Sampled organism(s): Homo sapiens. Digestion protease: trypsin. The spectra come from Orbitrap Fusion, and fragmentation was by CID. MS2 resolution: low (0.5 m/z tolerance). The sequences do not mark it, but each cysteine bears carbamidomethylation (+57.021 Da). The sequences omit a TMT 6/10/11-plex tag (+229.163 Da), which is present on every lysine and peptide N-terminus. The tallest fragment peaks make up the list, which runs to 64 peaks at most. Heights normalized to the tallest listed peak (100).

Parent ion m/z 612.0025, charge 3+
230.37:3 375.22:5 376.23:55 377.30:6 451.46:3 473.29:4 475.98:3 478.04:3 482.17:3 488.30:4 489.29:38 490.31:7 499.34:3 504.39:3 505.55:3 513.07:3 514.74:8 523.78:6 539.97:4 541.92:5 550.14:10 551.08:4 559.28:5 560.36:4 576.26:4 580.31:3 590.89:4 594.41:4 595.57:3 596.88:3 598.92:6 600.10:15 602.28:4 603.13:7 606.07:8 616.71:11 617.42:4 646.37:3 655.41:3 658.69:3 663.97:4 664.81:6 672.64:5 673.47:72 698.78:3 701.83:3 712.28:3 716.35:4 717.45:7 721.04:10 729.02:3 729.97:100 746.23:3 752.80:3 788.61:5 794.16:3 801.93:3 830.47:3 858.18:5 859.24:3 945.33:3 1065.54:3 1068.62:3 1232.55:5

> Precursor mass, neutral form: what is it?
1832.986 Da, calculated as (m/z − 1.00728) × 3.

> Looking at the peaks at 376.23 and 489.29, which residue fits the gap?
Here the gap is 113.06, a match for leucine or isoleucine (L/I) with its residue mass of 113.08.

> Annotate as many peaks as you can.
376.23 (y(1) +K) | 489.29 (y(2) +L) | 717.45 (y(4) +DL) | 788.61 (y(5) +A) | 701.83 (y(12)++) | 576.26 (b(4)) | 945.33 (b(8)) | 473.29 (b(8)++) | 523.78 (b(9)++ +T) | 1232.55 (b(11) +AD) | 616.71 (b(11)++) | 673.47 (b(12)++ +L) | 729.97 (b(13)++ +L) | 550.14 (b(10)-H2O++) | 721.04 (b(13)-H2O++) | 606.07 (p-H2O+++) | 377.30 (y(1) isotope) | 490.31 (y(2) isotope)

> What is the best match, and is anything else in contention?
1) DSSGPANSTADLLK [near certain]

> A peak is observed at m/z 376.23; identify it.
Peak at m/z 376.23, assigned y(1): the last residue (K), charge 1+.

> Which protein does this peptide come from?
Tensin-1 (TNS1, Q9HBL0), residues 1685 to 1698.

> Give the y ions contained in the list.
y1, y2, y4, y5 and y12.